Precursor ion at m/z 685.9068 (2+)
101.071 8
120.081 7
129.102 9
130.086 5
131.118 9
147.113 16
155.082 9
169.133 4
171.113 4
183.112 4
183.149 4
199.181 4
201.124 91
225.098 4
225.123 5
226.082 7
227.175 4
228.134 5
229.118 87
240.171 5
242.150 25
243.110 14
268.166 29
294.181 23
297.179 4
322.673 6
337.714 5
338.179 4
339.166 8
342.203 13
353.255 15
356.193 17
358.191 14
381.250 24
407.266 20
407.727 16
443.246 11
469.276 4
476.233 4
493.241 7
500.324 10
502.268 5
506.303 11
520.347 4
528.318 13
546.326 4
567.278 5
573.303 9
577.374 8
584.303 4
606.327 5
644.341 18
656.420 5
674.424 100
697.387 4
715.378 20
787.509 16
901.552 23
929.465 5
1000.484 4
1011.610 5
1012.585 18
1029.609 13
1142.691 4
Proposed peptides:
1. DLIQNLPGLLFK, probability 0.99
Mods: none
Calculated monoisotopic mass: 1369.7969 Da
Share of listed intensity explained: 73%
Bond coverage: 10 of 11
Protein's organism: Caenorhabditis elegans
Precursor neutral mass: 1369.799 Da
Order not shown by the fragments: D1-L2
Marked peaks:
147.113 → y1
294.181 → y2
407.266 → y3
520.347 → y4
577.374 → y5
674.424 → y6
337.714 → y6 2+
787.509 → y7
901.552 → y8
1029.609 → y9
1142.691 → y10
229.118 → b2
342.203 → b3
584.303 → b5
697.387 → b6
129.102 → y1-H2O
130.086 → y1-NH3
1012.585 → y9-NH3
567.278 → b5-NH3
201.124 → a2
155.082 → internal-PG
171.113 → internal-GL
199.181 → internal-LI-CO
227.175 → internal-LI
228.134 → internal-NL
242.150 → internal-IQ
243.110 → internal-QN
268.166 → internal-LPG
356.193 → internal-IQN
381.250 → internal-LPGL
469.276 → internal-LIQN
528.318 → internal-PGLLF
101.071 → imm(Q)
120.081 → imm(F)

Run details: Organisms in this study: Caenorhabditis elegans and Homo sapiens. Proteins were subjected to digestion with trypsin. The fragmentation method was HCD, and the measurements were made on Q Exactive HF.